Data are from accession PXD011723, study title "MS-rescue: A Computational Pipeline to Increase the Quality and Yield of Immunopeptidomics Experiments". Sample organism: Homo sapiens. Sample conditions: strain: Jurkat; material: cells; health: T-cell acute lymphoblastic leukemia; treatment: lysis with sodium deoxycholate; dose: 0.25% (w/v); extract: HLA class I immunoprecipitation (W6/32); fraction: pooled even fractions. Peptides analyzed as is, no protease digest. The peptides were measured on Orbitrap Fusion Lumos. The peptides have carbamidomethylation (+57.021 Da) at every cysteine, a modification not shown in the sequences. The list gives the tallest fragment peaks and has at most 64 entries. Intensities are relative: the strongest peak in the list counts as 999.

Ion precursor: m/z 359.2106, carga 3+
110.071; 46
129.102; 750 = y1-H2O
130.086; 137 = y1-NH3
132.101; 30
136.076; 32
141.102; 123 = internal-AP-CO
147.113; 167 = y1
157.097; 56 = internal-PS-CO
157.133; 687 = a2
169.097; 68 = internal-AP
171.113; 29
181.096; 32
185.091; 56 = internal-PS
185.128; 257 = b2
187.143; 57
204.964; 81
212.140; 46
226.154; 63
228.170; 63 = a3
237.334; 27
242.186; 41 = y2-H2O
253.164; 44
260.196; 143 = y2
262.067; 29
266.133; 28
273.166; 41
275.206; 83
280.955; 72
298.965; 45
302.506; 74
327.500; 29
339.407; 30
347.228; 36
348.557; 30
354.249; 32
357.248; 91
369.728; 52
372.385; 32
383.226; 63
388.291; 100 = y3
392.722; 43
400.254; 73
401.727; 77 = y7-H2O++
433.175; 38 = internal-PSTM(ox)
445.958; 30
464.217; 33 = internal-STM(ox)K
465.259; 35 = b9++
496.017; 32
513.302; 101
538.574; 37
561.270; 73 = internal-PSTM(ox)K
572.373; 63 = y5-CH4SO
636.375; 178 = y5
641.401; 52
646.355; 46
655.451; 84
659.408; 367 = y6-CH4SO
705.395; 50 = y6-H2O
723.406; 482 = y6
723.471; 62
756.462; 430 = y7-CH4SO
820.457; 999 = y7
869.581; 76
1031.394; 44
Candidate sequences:
1) ALAPSTM(ox)KIK (prob. 99%)
PTMs: oxidation on M7
Monoisotopic mass: 1074.6107 Da
Mass error: -0.7 ppm
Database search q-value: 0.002
Precursor neutral mass: 1074.610 Da
Residues the ladder does not order: A1-L2, T6-M7